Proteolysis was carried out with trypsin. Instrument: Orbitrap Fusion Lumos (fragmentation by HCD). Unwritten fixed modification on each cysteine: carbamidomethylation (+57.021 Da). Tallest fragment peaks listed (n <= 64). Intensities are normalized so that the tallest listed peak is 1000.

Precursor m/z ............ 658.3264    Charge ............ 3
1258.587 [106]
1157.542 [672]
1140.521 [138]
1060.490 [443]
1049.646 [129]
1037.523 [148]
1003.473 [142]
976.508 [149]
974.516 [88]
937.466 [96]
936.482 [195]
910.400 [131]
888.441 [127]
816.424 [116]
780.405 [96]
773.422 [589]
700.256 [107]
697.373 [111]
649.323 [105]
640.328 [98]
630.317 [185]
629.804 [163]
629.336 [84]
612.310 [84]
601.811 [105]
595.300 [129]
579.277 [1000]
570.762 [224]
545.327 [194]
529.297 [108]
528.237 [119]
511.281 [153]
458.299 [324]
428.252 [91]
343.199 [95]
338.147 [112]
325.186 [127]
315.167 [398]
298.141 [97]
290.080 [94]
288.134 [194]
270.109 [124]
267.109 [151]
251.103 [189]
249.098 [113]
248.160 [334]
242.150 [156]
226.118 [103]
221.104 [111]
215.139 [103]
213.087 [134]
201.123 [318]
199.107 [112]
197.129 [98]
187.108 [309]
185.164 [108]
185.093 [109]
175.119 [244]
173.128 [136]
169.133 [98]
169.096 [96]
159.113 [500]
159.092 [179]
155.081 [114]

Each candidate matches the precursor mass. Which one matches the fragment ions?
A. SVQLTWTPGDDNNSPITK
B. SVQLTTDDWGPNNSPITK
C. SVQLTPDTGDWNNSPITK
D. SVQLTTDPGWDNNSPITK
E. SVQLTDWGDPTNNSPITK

Answer: A

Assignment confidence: confident
Fragment matches:
- internal PG, 155.081
- Imm-W, 159.092
- a2, 159.113
- b2-H2O, 169.096
- internal SP, 185.093
- b2, 187.108
- internal LT-H2O, 197.129
- internal TP, 199.107
- internal LT, 215.139
- internal QL, 242.150
- y2, 248.160
- internal PGD, 270.109
- internal TW, 288.134
- b3-NH3, 298.141
- b3, 315.167
- internal QLT-H2O, 325.186
- internal QLT, 343.199
- b4, 428.252
- y4, 458.299
- b5-H2O, 511.281
- b5, 529.297
- y5, 545.327
- y11-NH3++, 570.762
- y11++, 579.277
- y12++, 629.804
- b6-H2O, 697.373
- y7, 773.422
- b7, 816.424
- y8, 888.441
- y9, 1003.473
- y10, 1060.490
- y11-NH3, 1140.521
- y11, 1157.542
- y12, 1258.587